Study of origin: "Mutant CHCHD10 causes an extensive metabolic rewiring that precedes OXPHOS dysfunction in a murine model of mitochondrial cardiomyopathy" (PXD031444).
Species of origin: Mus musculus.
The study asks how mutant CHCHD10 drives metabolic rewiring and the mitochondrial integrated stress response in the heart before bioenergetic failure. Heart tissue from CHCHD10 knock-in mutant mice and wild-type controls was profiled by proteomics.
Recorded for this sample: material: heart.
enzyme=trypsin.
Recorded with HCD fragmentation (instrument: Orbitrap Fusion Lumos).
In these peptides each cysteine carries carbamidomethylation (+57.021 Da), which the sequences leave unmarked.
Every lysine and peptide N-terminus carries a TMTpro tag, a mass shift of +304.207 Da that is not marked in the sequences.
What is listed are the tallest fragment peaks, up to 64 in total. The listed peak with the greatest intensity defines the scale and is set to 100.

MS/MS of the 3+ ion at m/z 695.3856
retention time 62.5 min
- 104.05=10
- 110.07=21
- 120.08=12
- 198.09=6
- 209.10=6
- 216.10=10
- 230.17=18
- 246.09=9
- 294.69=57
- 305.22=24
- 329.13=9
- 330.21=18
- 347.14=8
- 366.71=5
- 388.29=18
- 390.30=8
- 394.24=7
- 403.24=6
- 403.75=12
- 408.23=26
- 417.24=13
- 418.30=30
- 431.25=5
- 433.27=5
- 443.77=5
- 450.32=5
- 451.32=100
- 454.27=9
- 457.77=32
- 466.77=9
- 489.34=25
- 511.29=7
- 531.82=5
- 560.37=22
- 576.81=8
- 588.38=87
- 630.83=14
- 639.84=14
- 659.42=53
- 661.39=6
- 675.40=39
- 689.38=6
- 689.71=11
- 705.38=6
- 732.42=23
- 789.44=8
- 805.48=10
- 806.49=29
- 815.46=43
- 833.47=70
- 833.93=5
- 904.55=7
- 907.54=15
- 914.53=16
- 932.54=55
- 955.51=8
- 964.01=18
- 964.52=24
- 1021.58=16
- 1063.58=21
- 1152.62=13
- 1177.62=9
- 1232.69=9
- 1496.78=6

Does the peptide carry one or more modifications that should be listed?
No reportable modification.

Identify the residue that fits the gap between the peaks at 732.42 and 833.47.
Gap: 101.05 | Match: threonine (T) | Residue mass: 101.05

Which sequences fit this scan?
  LAADGTVMNTFAHK - secure

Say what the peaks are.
[(451.32, "y1"), (588.38, "y2"), (294.69, "y2^2"), (659.42, "y3"), (330.21, "y3^2"), (806.49, "y4"), (403.75, "y4^2"), (907.54, "y5"), (454.27, "y5^2"), (1021.58, "y6"), (511.29, "y6^2"), (1152.62, "y7"), (576.81, "y7^2"), (705.38, "y10^2"), (833.93, "y13^2"), (418.30, "b1"), (489.34, "b2"), (560.37, "b3"), (675.40, "b4"), (732.42, "b5"), (833.47, "b6"), (932.54, "b7"), (1063.58, "b8"), (1177.62, "b9"), (1496.78, "b12"), (815.46, "b6-18"), (914.53, "b7-18"), (390.30, "a1"), (805.48, "a6"), (904.55, "a7"), (689.38, "precursor-18^3"), (689.71, "precursor-17^3"), (198.09, "int NT-18"), (209.10, "int AH"), (216.10, "int NT"), (246.09, "int MN"), (329.13, "int MNT-18"), (347.14, "int MNT"), (104.05, "M immonium"), (110.07, "H immonium"), (120.08, "F immonium"), (305.22, "whole tag")]

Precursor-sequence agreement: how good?
That is an error of -1.5 ppm, since the calculated m/z is 695.3867.

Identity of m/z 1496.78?
Ion: b12. m/z: 1496.78. Corresponds to the first 12 residues (LAADGTVMNTFA), charge 1+.